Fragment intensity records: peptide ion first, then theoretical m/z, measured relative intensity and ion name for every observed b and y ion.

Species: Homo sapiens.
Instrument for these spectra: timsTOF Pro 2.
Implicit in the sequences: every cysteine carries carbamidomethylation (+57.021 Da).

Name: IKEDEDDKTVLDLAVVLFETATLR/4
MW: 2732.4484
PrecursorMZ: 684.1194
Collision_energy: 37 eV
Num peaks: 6
460.288 58 y4
690.378 52 y6
730.325 100 b6
793.401 21 b14^2
837.446 40 y7
1049.599 38 y9

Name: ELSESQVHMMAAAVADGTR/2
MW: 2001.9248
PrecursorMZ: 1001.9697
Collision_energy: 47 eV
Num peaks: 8
333.188 100 y3
546.241 80 b5
689.358 55 y7
773.368 41 b7
962.472 39 y10
1041.467 48 b9
1172.507 49 b10
1314.582 41 b12

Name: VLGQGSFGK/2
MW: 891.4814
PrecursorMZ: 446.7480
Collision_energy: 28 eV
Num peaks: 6
351.203 15 y3
438.235 21 y4
495.256 20 y5
623.315 15 y6
680.336 100 y7
793.420 42 y8

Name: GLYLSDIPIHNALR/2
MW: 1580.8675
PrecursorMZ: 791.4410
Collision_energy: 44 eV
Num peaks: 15
334.176 78 b3
359.240 50 y3
447.260 61 b4
473.283 39 y4
534.292 31 b5
610.342 55 y5
649.319 44 b6
723.426 28 y6
762.403 27 b7
820.479 100 y7
933.563 30 y8
1048.590 93 y9
1135.622 66 y10
1248.706 30 y11
1411.769 6 y12

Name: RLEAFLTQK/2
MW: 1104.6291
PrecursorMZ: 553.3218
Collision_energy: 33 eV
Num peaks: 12
275.171 30 y2
376.219 35 y3
399.235 22 b3
470.272 21 b4
489.303 44 y4
617.341 100 b5
636.372 40 y5
730.425 50 b6
831.472 71 b7
836.451 56 y7
949.535 16 y8
959.531 12 b8

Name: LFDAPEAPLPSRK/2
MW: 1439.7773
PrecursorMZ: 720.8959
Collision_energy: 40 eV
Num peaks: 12
303.214 44 y2
376.187 79 b3
447.224 100 b4
487.299 51 y4
697.436 94 y6
744.356 36 b7
768.473 38 y7
841.409 83 b8
897.515 55 y8
994.568 28 y9
1065.605 42 y10
1180.632 29 y11